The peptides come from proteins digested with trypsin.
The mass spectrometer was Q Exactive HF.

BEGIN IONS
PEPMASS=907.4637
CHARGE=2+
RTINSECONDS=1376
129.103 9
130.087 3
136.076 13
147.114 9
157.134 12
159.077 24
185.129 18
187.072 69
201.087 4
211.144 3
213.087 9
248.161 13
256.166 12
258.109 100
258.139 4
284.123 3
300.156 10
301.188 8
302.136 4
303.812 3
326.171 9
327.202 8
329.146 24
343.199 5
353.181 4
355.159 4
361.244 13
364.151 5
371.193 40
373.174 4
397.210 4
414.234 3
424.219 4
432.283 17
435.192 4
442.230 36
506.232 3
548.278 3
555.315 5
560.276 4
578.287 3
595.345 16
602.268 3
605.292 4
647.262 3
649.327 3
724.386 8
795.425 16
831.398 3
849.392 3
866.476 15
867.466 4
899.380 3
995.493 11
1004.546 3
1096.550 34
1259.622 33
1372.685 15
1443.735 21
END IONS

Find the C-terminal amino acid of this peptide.
It is lysine (K).

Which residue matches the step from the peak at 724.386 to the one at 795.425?
The spacing of 71.039 matches alanine (A), whose residue mass is 71.037.

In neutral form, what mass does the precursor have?
1812.913 Da, from (m/z − 1.00728) × 2.

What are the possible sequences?
  DAAIALYTEAAEYALTK (confidence 99%)

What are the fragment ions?
129.103 (y(1)-H2O) | 130.087 (y(1)-NH3) | 136.076 (Y immonium) | 147.114 (y(1)) | 157.134 (int. AI-CO) | 159.077 (a(2)) | 185.129 (int. AI) | 187.072 (b(2)) | 201.087 (int. EA) | 248.161 (y(2)) | 256.166 (int. AAI) | 258.109 (b(3)) | 284.123 (int. TEA-H2O) | 302.136 (int. TEA) | 327.202 (int. AAIA) | 343.199 (a(4)) | 353.181 (b(4)-H2O) | 361.244 (y(3)) | 364.151 (int. AEY) | 371.193 (b(4)) | 373.174 (int. TEAA) | 414.234 (a(5)) | 424.219 (b(5)-H2O) | 432.283 (y(4)) | 442.230 (b(5)) | 555.315 (b(6)) | 595.345 (y(5)) | 724.386 (y(6)) | 795.425 (y(7)) | 1096.550 (y(10)) | 1259.622 (y(11)) | 1443.735 (y(13))

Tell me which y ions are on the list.
y1, y2, y3, y4, y5, y6, y7, y10, y11 and y13.

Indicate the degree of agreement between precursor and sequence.
-0.9 ppm, based on a calculated m/z of 907.4645.

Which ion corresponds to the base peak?
The ion b(3) gives the peak at m/z 258.109; it corresponds to the first 3 residues (DAA), charge 1+.

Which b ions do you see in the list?
b2, b3, b4, b5 and b6.